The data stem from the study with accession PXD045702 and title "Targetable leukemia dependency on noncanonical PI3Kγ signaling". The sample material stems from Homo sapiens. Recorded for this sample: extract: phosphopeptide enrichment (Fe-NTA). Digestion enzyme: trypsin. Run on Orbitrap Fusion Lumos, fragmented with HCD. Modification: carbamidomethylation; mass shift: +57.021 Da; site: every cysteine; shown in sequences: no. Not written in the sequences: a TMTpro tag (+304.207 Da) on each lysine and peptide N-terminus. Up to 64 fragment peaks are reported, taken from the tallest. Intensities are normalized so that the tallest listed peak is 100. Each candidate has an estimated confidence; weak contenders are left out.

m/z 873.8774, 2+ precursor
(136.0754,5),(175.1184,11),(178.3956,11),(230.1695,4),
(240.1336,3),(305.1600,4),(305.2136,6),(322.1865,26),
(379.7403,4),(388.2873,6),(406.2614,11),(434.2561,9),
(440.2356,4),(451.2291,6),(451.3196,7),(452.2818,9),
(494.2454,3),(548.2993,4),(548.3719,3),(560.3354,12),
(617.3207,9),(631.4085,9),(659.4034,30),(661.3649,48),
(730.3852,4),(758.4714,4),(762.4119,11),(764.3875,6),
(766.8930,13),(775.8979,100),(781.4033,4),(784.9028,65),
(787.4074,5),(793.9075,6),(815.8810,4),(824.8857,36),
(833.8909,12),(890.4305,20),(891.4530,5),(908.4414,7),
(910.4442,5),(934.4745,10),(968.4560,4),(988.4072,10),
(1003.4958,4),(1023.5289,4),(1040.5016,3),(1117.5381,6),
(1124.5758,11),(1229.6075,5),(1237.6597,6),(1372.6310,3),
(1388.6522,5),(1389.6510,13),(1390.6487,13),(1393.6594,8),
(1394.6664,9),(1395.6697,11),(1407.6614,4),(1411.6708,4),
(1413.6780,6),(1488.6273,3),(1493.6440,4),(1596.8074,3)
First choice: ENS(+79.97)FGS(+79.97)PLEFR
Confidence: 0.99
Calculated mass: 1745.7388 Da
Precursor mass error: +0.8 ppm
Explained intensity: 29%
Bond coverage: 6 of 10
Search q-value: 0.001
Protein match: Serine/arginine repetitive matrix protein 2 (SRRM2, Q9UQ35)
Location: 1324-1334
Precursor neutral mass: 1745.740 Da
Peak assignments: 175.1184 y1, 322.1865 y2, 451.2291 y3, 661.3649 y5, 434.2561 b1, 548.2993 b2, 305.1600 y2-NH3, 730.3852 y6-H3PO4, 787.4074 y7-H3PO4, 934.4745 y8-H3PO4, 617.3207 b3-H3PO4, 764.3875 b4-H3PO4, 988.4072 b6-H3PO4, 406.2614 a1, 824.8857 prec-H3PO4++, 305.2136 tag ion